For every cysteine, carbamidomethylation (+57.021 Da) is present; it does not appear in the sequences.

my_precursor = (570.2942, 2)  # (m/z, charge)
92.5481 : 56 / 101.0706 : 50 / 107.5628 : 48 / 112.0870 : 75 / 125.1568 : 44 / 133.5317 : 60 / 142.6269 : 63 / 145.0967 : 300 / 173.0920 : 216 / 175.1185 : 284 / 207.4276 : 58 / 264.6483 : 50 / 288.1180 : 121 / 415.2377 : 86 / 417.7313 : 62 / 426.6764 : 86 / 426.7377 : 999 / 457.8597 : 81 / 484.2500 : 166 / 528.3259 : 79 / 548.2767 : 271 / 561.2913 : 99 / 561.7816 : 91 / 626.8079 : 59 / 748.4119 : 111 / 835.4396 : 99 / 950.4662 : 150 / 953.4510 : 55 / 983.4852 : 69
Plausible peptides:
#1 TADSGYLTRR (90%)
Precursor mass error: +0.7 ppm | Explained intensity: 74% | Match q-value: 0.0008 | Protein: DNA-directed RNA polymerase subunit beta' (rpoC, A0ABM5M3F4) | Position in protein: 794-803 | Species: Bacillus atrophaeus | Observed mass: 1138.574 Da | Residues the ladder does not order: T1-A2, S4-R9
Fragment annotation: {"175.12": "y(1)", "426.74": "y(7)(2+)", "484.25": "y(8)(2+)", "173.09": "b(2)", "288.12": "b(3)", "415.24": "y(3)-NH3", "528.33": "y(4)-NH3", "748.41": "y(6)-NH3", "835.44": "y(7)-NH3", "417.73": "y(7)-H2O(2+)", "950.47": "y(8)-NH3", "145.10": "a(2)", "561.29": "p-H2O(2+)", "561.78": "p-NH3(2+)", "112.09": "R-NH3 immonium"}

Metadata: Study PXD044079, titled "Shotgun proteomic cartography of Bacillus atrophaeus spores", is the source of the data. Sample: Bacillus atrophaeus ATCC 9372. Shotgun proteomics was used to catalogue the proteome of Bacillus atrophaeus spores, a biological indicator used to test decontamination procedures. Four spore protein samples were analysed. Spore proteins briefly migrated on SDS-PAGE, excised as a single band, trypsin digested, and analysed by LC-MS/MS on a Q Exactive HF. The sample: strain: ATCC 9372; material: spores; extract: SDS-PAGE single band, trypsin digest. Digestion was done with trypsin. Run on Q Exactive HF.